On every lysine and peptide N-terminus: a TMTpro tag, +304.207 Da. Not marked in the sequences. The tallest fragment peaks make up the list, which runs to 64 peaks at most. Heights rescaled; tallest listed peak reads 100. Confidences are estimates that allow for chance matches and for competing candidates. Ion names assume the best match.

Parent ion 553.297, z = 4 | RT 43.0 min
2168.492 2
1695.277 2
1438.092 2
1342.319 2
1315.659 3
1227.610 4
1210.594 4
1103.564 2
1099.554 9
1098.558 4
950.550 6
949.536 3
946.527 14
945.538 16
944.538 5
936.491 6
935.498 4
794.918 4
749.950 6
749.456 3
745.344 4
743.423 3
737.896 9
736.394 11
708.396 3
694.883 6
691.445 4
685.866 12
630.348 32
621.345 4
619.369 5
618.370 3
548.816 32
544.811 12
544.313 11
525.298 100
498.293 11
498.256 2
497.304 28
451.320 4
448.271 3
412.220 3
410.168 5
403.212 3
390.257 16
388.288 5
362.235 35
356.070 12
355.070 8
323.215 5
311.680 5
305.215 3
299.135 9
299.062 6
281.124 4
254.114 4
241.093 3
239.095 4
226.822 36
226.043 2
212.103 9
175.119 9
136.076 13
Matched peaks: {"y1 +R": 175.12, "y4 2+ +ATK": 390.26, "y6 2+ +TD": 498.29, "y7 2+ +T": 548.82, "y8 2+ +Y": 630.35, "y10 2+ +SQ": 737.90, "y11 2+ +N": 794.92, "b1 +G": 362.24, "b2 +Y": 525.30, "b4 +PN": 736.39, "y3-NH3": 691.45, "y8-H2O 2+": 621.35, "y9-NH3 2+": 685.87, "a2": 497.30, "a4": 708.40, "internal PN": 212.10, "internal PNS-H2O": 281.12, "internal PNS": 299.14, "imm. Y": 136.08, "tag ion": 305.22}
Top candidate: GYPNSQYTTDATKR
Confidence in the match: 0.99
Chemical formula: C84[13C]14H154N22[15N]4O31 | Bonds covered: 9 of 13 | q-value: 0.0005 | Order not fixed by the main ion series: S5-Q6, T9-D10, A11-K13

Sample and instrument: Digested with trypsin. The measurements were made on Orbitrap Fusion Lumos.